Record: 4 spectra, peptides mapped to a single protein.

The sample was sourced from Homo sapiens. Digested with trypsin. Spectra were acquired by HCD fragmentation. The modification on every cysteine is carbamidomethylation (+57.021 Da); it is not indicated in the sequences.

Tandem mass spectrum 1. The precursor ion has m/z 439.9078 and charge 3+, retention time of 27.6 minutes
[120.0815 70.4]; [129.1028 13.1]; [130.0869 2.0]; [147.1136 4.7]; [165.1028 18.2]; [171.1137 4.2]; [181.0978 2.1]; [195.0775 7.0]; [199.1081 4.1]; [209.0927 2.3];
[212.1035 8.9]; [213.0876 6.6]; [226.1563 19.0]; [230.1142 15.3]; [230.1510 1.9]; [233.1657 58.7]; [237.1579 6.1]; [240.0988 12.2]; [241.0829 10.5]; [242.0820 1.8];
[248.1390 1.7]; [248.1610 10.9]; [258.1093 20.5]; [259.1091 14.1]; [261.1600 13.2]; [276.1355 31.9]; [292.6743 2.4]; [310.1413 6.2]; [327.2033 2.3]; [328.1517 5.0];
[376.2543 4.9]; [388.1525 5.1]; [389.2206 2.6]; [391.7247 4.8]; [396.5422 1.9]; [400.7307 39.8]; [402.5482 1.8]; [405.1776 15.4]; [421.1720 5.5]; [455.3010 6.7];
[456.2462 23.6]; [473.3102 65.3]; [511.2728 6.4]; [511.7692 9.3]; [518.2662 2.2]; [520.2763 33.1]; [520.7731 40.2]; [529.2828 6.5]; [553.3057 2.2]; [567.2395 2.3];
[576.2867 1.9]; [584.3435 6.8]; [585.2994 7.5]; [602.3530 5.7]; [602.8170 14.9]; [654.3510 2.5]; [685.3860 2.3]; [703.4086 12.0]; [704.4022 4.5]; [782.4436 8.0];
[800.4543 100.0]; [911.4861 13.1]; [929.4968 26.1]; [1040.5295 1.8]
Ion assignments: y_1 at 147.1136; y_2 at 248.1610; y_3 at 376.2543; y_4 at 473.3102; y_4^2+ at 237.1579; y_5 at 602.3530; y_6 at 703.4086; y_7 at 800.4543; y_7^2+ at 400.7307; y_8 at 929.4968; y_9^2+ at 529.2828; y_10^2+ at 602.8170; b_2 at 261.1600; b_3 at 389.2206; b_4 at 518.2662; y_1-H2O at 129.1028; y_1-NH3 at 130.0869; y_2-H2O at 230.1510; y_4-H2O at 455.3010; y_5-H2O at 584.3435; y_5-H2O^2+ at 292.6743; y_6-H2O at 685.3860; y_7-H2O at 782.4436; y_7-H2O^2+ at 391.7247; y_8-H2O at 911.4861; y_8-H2O^2+ at 456.2462; y_9-NH3 at 1040.5295; y_9-H2O^2+ at 520.2763; y_9-NH3^2+ at 520.7731; a_2 at 233.1657; int PT-CO at 171.1137; int PT-H2O at 181.0978; int PT at 199.1081; int PK at 226.1563; int QE-CO at 230.1142; int QE-H2O at 240.0988; int FQ-CO at 248.1390; int QE at 258.1093; int FQ at 276.1355; int EPT-H2O at 310.1413; int PKT at 327.2033; int EPT at 328.1517; int FQE at 405.1776; int PTEPKT at 654.3510; Imm-F at 120.0815
Peptide call: IFQEPTEPKTK - very strong

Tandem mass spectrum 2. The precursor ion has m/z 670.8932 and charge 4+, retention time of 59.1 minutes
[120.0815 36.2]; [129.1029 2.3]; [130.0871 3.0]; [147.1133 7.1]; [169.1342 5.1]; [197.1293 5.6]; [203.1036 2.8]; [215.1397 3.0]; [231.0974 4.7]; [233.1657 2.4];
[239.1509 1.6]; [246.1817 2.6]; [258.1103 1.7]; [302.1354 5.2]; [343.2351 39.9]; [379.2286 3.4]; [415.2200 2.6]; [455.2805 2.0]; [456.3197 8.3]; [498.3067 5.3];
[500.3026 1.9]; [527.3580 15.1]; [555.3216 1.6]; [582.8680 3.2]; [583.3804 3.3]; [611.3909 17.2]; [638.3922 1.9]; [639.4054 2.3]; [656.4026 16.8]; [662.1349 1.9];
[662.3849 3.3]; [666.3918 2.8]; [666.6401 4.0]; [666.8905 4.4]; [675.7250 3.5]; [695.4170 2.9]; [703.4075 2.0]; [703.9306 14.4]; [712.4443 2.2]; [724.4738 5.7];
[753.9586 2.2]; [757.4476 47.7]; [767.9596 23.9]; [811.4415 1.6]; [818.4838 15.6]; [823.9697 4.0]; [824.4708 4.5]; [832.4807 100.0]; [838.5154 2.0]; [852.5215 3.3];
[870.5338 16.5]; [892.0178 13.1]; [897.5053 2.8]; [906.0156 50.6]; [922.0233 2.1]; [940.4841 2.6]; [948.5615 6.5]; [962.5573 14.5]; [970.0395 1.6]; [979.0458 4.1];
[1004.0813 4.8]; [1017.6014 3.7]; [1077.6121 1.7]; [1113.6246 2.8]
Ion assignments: y_1 at 147.1133; y_2 at 246.1817; y_3 at 343.2351; y_4 at 456.3197; y_5 at 527.3580; y_6 at 656.4026; y_7 at 757.4476; y_7^2+ at 379.2286; y_8 at 870.5338; y_9 at 1017.6014; y_16^2+ at 922.0233; y_17^2+ at 979.0458; b_4 at 498.3067; b_5 at 611.3909; b_6 at 724.4738; b_7 at 838.5154; b_8^2+ at 455.2805; b_10^2+ at 582.8680; b_11^2+ at 639.4054; b_12^2+ at 703.9306; b_13^2+ at 767.9596; b_14^2+ at 832.4807; b_14^3+ at 555.3216; b_15^2+ at 906.0156; b_16^2+ at 962.5573; b_17^3+ at 675.7250; b_18^2+ at 1077.6121; y_1-H2O at 129.1029; y_1-NH3 at 130.0871; y_6-H2O at 638.3922; y_8-H2O at 852.5215; y_9-H2O^2+ at 500.3026; y_17-H2O^2+ at 970.0395; b_2-NH3 at 239.1509; b_12-NH3^2+ at 695.4170; b_14-NH3^2+ at 823.9697; b_15-NH3^2+ at 897.5053; b_17-H2O^2+ at 1004.0813; p-H2O^4+ at 666.3918; p-NH3^4+ at 666.6401; int PV-CO at 169.1342; int PV at 197.1293; int TE-CO at 203.1036; int LT at 215.1397; int TE at 231.0974; int EQ at 258.1103; int TEA at 302.1354; int LTEA at 415.2200; Imm-F at 120.0815; p-NH3^4+ 13C at 666.8905; b_14-NH3^2+ 13C at 824.4708
Peptide call: VREIIINAVRIEQEFLTEALPVK - very strong

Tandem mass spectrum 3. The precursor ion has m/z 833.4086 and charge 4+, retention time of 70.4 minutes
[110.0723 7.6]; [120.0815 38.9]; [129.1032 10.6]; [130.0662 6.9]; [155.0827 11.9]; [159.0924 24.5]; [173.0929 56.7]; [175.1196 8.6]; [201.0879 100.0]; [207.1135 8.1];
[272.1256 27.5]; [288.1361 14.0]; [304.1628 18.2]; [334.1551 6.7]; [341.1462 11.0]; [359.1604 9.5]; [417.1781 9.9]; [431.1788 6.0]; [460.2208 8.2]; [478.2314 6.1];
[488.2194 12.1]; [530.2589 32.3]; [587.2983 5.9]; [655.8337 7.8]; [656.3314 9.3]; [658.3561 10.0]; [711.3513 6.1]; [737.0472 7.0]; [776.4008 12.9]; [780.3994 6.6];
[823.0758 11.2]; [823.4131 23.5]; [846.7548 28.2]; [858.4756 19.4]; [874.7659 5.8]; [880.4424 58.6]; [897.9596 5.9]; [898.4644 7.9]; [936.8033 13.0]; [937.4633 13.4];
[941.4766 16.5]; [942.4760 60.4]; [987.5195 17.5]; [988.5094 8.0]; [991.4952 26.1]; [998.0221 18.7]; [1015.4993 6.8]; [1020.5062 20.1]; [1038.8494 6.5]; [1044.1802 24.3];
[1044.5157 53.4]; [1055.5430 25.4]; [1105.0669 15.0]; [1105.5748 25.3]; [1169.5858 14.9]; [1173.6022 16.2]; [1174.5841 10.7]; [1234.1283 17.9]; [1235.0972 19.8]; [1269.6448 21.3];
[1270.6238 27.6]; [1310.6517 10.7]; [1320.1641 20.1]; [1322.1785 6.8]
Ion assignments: y_1 at 175.1196; y_2 at 304.1628; y_4 at 530.2589; y_5 at 658.3561; y_7 at 858.4756; y_8 at 987.5195; y_9 at 1173.6022; y_9^2+ at 587.2983; y_10 at 1310.6517; y_10^2+ at 655.8337; y_12^2+ at 776.4008; y_14^2+ at 897.9596; y_15^2+ at 941.4766; y_16^2+ at 998.0221; y_17^2+ at 1055.5430; y_18^2+ at 1105.0669; y_18^3+ at 737.0472; y_19^2+ at 1169.5858; y_20^2+ at 1234.1283; y_20^3+ at 823.0758; y_21^2+ at 1269.6448; y_21^3+ at 846.7548; y_22^2+ at 1320.1641; y_22^3+ at 880.4424; y_23^3+ at 942.4760; y_24^3+ at 991.4952; y_25^3+ at 1020.5062; y_26^3+ at 1044.1802; b_2 at 201.0879; b_3 at 272.1256; b_4 at 359.1604; y_11-NH3^2+ at 711.3513; b_4-H2O at 341.1462; b_5-H2O at 488.2194; a_2 at 173.0929; int WT at 288.1361; int FW at 334.1551; int TAEE at 431.1788; Imm-H at 110.0723; Imm-F at 120.0815; Imm-W at 159.0924; y_10^2+ 13C at 656.3314; y_20^3+ 13C at 823.4131; y_14^2+ 13C at 898.4644; y_26^3+ 13C at 1044.5157; y_18^2+ 13C at 1105.5748
Peptide call: AEASFWTAEEVDLSKDIQHWESLKPEER - very strong

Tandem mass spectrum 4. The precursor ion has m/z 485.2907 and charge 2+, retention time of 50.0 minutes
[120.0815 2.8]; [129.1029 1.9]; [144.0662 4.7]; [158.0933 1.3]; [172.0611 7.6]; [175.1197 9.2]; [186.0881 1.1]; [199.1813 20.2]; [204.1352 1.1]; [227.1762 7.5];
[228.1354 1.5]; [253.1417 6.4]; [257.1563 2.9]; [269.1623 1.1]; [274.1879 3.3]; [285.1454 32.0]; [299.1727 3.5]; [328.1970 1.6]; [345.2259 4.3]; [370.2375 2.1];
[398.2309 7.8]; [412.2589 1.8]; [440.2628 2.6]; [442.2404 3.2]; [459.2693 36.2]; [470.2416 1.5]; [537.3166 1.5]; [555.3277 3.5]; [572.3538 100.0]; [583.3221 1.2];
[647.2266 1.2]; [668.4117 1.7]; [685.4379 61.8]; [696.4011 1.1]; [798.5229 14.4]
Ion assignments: y_1 at 175.1197; y_2 at 274.1879; y_3 at 345.2259; y_4 at 459.2693; y_5 at 572.3538; y_6 at 685.4379; y_7 at 798.5229; b_1 at 172.0611; b_2 at 285.1454; b_3 at 398.2309; b_6 at 696.4011; y_1-NH3 at 158.0933; y_3-NH3 at 328.1970; y_4-NH3 at 442.2404; y_5-NH3 at 555.3277; y_6-NH3 at 668.4117; a_1 at 144.0662; a_3 at 370.2375; int NA at 186.0881; int II-CO at 199.1813; int II at 227.1762; int IN at 228.1354; int INA at 299.1727; int IINA at 412.2589
Peptide call: (+42.01)-EIIINAVR - very strong

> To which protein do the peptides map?
Ribonucleoside-diphosphate reductase subunit M2 (RRM2, P31350).

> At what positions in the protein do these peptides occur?
IFQEPTEPKTK (51-61), AEASFWTAEEVDLSKDIQHWESLKPEER (97-124), VREIIINAVRIEQEFLTEALPVK (289-311), EIIINAVR (291-298).

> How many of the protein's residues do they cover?
Residue count: 62 covered of 389 total (16%).